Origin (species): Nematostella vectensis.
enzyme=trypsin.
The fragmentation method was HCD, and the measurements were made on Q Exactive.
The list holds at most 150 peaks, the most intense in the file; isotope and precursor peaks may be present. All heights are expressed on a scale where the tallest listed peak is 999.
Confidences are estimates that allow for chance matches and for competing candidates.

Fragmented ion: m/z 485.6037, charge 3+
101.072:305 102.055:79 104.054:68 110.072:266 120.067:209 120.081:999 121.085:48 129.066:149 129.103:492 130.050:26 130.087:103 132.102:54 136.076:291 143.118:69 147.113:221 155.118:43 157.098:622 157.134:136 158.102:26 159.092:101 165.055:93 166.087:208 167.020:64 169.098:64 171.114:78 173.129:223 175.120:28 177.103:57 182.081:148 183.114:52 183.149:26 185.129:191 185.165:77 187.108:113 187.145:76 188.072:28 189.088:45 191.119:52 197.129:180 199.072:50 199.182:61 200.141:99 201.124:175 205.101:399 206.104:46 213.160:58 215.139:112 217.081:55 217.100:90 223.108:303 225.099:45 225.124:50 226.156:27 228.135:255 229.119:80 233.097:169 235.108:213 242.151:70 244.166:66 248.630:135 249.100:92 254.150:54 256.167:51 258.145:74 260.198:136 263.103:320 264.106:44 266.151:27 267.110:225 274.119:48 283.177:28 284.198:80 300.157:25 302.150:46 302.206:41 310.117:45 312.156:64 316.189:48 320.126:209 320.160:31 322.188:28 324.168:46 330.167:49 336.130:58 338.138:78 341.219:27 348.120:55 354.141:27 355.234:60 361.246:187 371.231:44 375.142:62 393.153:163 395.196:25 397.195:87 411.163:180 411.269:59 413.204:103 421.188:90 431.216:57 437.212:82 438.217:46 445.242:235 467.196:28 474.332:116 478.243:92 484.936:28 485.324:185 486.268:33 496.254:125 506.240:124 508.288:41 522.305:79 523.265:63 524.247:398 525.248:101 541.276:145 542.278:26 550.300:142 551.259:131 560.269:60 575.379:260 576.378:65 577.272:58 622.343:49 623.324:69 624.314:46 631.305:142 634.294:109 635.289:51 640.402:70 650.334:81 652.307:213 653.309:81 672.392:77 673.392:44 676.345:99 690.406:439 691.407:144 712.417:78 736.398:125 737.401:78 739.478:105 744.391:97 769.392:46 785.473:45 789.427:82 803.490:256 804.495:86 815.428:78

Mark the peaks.
147.113  y1 +K
260.198  y2 +L
361.246  y3 +T
474.332  y4 +L
575.379  y5 +T
690.406  y6 +D
803.490  y7 +L
267.110  b2 +EH
354.141  b3 +S
411.163  b4 +G
524.247  b5 +L
652.307  b6 +Q
129.103  y1-H2O
130.087  y1-NH3
672.392  y6-H2O
785.473  y7-H2O
249.100  b2-H2O
336.130  b3-H2O
393.153  b4-H2O
506.240  b5-H2O
634.294  b6-H2O
102.055  a1
496.254  a5
624.314  a6
258.145  SGL internal
312.156  LDT-H2O internal
316.189  TLT internal
330.167  LDT internal
355.234  LQL internal
431.216  DTLT internal
101.072  Q immonium
110.072  H immonium
525.248  b5 13C
576.378  y5 13C
653.309  b6 13C
673.392  y6-H2O 13C
691.407  y6 13C
804.495  y7 13C

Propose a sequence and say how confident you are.
EHSGLQLDTLTLK, probability 99%

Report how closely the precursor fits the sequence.
Calculation gives m/z 485.5998, hence an error of +8.0 ppm.

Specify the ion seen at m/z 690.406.
m/z 690.406 is identified as y6, representing the last 6 residues (DTLTLK), charge 1+.